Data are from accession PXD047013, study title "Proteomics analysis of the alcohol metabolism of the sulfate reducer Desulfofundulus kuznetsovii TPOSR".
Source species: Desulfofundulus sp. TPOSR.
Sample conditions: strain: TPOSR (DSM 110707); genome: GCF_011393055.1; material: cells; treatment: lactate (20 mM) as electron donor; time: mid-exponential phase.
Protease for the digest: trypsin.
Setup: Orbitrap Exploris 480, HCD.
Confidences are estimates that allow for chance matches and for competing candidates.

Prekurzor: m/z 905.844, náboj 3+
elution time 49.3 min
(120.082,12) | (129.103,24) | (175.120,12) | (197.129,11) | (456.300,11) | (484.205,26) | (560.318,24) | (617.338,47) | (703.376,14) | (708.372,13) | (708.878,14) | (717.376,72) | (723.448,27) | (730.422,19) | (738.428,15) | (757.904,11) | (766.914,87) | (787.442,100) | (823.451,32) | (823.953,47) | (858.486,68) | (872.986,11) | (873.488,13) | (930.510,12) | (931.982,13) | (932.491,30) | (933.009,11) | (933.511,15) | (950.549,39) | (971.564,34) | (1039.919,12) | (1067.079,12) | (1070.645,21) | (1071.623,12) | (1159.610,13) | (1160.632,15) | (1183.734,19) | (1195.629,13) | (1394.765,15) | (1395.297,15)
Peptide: QGDGLRPLLPGEAQ(+0.98)VIVLAGLGGNTIR
Probability correct: 80%
Other contenders: none found
Precursor neutral mass: 2714.510 Da
Fragment ions: 787.442 = y8 | 766.914 = b15(2+) | 717.376 = b14(2+) | 858.486 = y9 | 617.338 = y6 | 823.953 = b16(2+) isotope | 950.549 = b9 | 971.564 = y10 | 823.451 = b16(2+) | 484.205 = int PGEAQ(+0.98) | 560.318 = y5 | 1070.645 = y11 | 1183.734 = y12 | 730.422 = y7 | 933.511 = b9-NH3 | 708.878 = b14-H2O(2+) isotope | 873.488 = b17(2+) isotope | 708.372 = b14-H2O(2+) | 175.120 = y1 | 872.986 = b17(2+) | 757.904 = b15-H2O(2+)